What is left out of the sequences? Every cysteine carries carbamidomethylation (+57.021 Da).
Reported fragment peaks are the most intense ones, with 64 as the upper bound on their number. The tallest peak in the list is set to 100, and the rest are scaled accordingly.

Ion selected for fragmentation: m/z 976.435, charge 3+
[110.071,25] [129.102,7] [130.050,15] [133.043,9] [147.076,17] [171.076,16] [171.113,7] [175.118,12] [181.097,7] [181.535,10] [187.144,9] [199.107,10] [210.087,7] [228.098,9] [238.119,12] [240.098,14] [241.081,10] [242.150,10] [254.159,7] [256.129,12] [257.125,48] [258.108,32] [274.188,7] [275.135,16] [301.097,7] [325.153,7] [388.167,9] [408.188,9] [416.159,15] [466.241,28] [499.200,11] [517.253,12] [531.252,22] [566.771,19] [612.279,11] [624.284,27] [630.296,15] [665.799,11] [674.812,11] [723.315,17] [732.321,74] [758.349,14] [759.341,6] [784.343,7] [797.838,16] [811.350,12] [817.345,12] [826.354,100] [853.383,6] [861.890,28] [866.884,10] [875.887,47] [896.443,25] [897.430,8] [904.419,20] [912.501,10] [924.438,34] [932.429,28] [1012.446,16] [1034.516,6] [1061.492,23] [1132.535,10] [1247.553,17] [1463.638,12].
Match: RPPDAGGCLHADTDMGVLCPTGCTLQQ (almost certain, 99%)
Chemical formula: C118H191N37O42S4; Cleavages seen: 16 of 26; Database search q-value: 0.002; Species: Mus musculus; Neutral mass: 2926.283 Da; Order not fixed by the main ion series: R1-P2, P3-D4, A5-C8, P20-L25
Interpreted peaks: 147.076 [y1] | 275.135 [y2] | 904.419 [y8] | 254.159 [b2] | 466.241 [b4] | 811.350 [b8] | 924.438 [b9] | 1061.492 [b10] | 531.252 [b10++] | 1132.535 [b11] | 566.771 [b11++] | 1247.553 [b12] | 624.284 [b12++] | 674.812 [b13++] | 1463.638 [b14] | 732.321 [b14++] | 797.838 [b15++] | 826.354 [b16++] | 875.887 [b17++] | 932.429 [b18++] | 1012.446 [b19++] | 130.050 [y1-NH3] | 257.125 [y2-H2O] | 258.108 [y2-NH3] | 665.799 [b13-H2O++] | 723.315 [b14-H2O++] | 817.345 [b16-H2O++] | 866.884 [b17-H2O++] | 896.443 [a9] | 171.113 [internal-PT-CO] | 181.097 [internal-PT-H2O] | 199.107 [internal-PT] | 238.119 [internal-PTG-H2O] | 242.150 [internal-LQ] | 256.129 [internal-PTG] | 388.167 [internal-GGCL] | 416.159 [internal-CPTG] | 630.296 [internal-PTGCTL] | 110.071 [immonium H] | 133.043 [immonium C(cam)]

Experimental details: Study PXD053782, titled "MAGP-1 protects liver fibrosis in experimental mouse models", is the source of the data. Sampled organism(s): Mus musculus. Conditions of this sample: material: liver extracellular matrix scaffold; genotype: wild type (Mfap2+/+ littermate); treatment: carbon tetrachloride (CCl4) injection; time: 8 weeks of CCl4; extract: decellularized insoluble matrix, in-solution digest. Proteolysis: trypsin. Instrument used: LTQ Orbitrap Elite. Fragmentation used: HCD.